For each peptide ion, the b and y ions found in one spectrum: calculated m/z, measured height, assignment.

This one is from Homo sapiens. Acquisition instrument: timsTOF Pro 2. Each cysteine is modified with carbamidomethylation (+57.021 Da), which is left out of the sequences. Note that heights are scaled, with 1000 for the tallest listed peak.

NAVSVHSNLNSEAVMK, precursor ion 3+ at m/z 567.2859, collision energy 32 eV
m=278.15 h=1000 [y2]
m=448.26 h=324 [y4]
m=577.30 h=270 [y5]
m=608.32 h=232 [b6]
m=615.30 h=346 [y11^2+]
m=664.33 h=254 [y6]
m=664.84 h=373 [y12^2+]
m=708.35 h=276 [y13^2+]
m=778.38 h=384 [y7]
m=793.40 h=384 [y15^2+]
m=922.47 h=341 [b9]
m=1005.50 h=308 [y9]
m=1092.54 h=130 [y10]
m=1229.59 h=108 [y11]
m=1328.66 h=227 [y12]

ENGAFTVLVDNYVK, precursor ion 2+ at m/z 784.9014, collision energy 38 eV
m=244.09 h=45 [b2]
m=246.18 h=63 [y2]
m=301.11 h=142 [b3]
m=372.15 h=214 [b4]
m=409.24 h=90 [y3]
m=519.22 h=79 [b5]
m=523.29 h=156 [y4]
m=620.27 h=94 [b6]
m=638.31 h=218 [y5]
m=719.34 h=30 [b7]
m=737.38 h=306 [y6]
m=832.42 h=84 [b8]
m=850.47 h=1000 [y7]
m=931.49 h=10 [b9]
m=949.54 h=248 [y8]
m=1050.58 h=372 [y9]
m=1197.65 h=167 [y10]
m=1268.69 h=74 [y11]
m=1323.62 h=53 [b12]
m=1325.71 h=39 [y12]
m=1439.75 h=39 [y13]

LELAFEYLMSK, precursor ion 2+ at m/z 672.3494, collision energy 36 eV
m=243.13 h=918 [b2]
m=356.22 h=708 [b3]
m=365.19 h=837 [y3]
m=427.26 h=528 [b4]
m=478.27 h=561 [y4]
m=574.32 h=602 [b5]
m=641.33 h=715 [y5]
m=770.38 h=699 [y6]
m=917.44 h=593 [y7]
m=988.48 h=1000 [y8]
m=1101.56 h=642 [y9]
m=1230.61 h=309 [y10]

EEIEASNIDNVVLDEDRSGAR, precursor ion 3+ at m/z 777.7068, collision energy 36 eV
m=259.09 h=1000 [b2]
m=331.17 h=924 [y6^2+]
m=372.18 h=565 [b3]
m=395.69 h=679 [y7^2+]
m=453.21 h=489 [y8^2+]
m=501.22 h=443 [b4]
m=509.75 h=534 [y9^2+]
m=661.34 h=466 [y6]
m=665.84 h=618 [y12^2+]
m=723.35 h=420 [y13^2+]
m=779.89 h=679 [y14^2+]
m=790.38 h=298 [y7]
m=836.92 h=794 [y15^2+]
m=880.43 h=580 [y16^2+]
m=886.42 h=550 [b8]
m=915.95 h=389 [y17^2+]
m=971.46 h=588 [b17^2+]
m=980.47 h=962 [y18^2+]
m=1037.01 h=69 [y19^2+]
m=1101.54 h=229 [y20^2+]

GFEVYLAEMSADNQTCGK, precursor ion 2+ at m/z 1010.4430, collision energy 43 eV
m=334.14 h=1000 [b3]
m=364.16 h=480 [y3]
m=433.21 h=374 [b4]
m=465.21 h=406 [y4]
m=593.27 h=471 [y5]
m=596.27 h=431 [b5]
m=709.36 h=943 [b6]
m=780.39 h=724 [b7]
m=822.34 h=236 [y7]
m=893.38 h=382 [y8]
m=909.44 h=886 [b8]
m=980.41 h=537 [y9]
m=1040.48 h=317 [b9]
m=1111.45 h=406 [y10]
m=1127.51 h=211 [b10]
m=1240.49 h=236 [y11]
m=1311.53 h=366 [y12]
m=1313.57 h=252 [b12]
m=1424.61 h=683 [y13]
m=1555.67 h=285 [b14]

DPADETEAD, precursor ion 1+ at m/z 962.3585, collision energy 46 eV
m=284.12 h=539 [b3]
m=399.15 h=210 [b4]
m=435.17 h=161 [y4]
m=528.19 h=268 [b5]
m=564.21 h=189 [y5]
m=629.24 h=1000 [b6]
m=679.24 h=115 [y6]
m=750.28 h=165 [y7]
m=758.28 h=831 [b7]
m=829.32 h=296 [b8]
m=847.33 h=189 [y8]

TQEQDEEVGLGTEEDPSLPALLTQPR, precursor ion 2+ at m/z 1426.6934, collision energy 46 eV
m=501.28 h=412 [y4]
m=614.36 h=1000 [y5]
m=798.48 h=447 [y7]
m=895.54 h=247 [y8]
m=1186.52 h=612 [b11]
m=1192.70 h=271 [y11]
m=1416.61 h=235 [b13]

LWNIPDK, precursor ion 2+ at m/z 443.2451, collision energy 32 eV
m=262.14 h=381 [y2]
m=300.17 h=307 [b2]
m=359.19 h=1000 [y3]
m=414.21 h=312 [b3]
m=472.28 h=289 [y4]
m=586.32 h=41 [y5]
m=624.35 h=330 [b5]
m=772.40 h=261 [y6]

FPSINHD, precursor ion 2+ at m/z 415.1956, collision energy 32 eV
m=271.10 h=928 [y2]
m=332.16 h=1000 [b3]
m=385.15 h=614 [y3]
m=498.23 h=253 [y4]
m=585.26 h=747 [y5]
m=682.32 h=518 [y6]

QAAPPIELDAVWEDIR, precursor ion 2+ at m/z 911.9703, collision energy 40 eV
m=271.14 h=1000 [b3]
m=403.23 h=469 [y3]
m=578.33 h=490 [b6]
m=718.35 h=385 [y5]
m=817.42 h=427 [y6]
m=888.46 h=364 [y7]
m=935.48 h=147 [b9]
m=1003.48 h=168 [y8]
m=1006.52 h=182 [b10]
m=1116.57 h=217 [y9]
m=1245.61 h=238 [y10]
m=1358.70 h=161 [y11]
m=1455.75 h=252 [y12]
m=1552.80 h=63 [y13]

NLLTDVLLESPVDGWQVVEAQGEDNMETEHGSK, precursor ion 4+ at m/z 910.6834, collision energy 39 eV
m=341.22 h=989 [b3]
m=428.23 h=758 [y4]
m=557.29 h=417 [b5]
m=656.36 h=198 [b6]
m=731.30 h=1000 [y13^2+]
m=769.45 h=396 [b7]
m=831.34 h=791 [y15^2+]
m=880.87 h=714 [y16^2+]
m=930.41 h=890 [y17^2+]
m=1032.44 h=461 [y9]
m=1098.60 h=593 [b10]
m=1147.47 h=264 [y10]
m=1173.50 h=725 [y21^2+]
m=1271.56 h=99 [y23^2+]
m=1315.08 h=615 [y24^2+]